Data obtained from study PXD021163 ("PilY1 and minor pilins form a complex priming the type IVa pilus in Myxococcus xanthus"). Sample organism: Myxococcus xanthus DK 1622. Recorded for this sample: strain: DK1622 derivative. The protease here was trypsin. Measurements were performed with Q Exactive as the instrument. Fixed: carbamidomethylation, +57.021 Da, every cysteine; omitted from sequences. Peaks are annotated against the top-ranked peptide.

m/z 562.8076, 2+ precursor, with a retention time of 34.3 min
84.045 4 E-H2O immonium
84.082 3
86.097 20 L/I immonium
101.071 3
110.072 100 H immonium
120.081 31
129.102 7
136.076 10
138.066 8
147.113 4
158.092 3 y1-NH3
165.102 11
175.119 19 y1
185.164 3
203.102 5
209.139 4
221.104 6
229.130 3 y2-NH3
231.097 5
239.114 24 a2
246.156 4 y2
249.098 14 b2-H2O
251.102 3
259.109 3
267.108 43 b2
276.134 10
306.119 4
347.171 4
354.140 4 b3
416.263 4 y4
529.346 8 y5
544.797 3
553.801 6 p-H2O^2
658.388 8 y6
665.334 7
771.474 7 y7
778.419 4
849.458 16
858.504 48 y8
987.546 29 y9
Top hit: HESLELAVAR [99%]
Modifications: none
Molecular formula: C48H81N15O16
Mass error: +1.8 ppm
Matched intensity: 69%
Bonds covered: 8 of 9
Protein match: Heat shock protein 70 family protein (MXAN_5323, Q1D1K0)
Precursor neutral mass: 1123.601 Da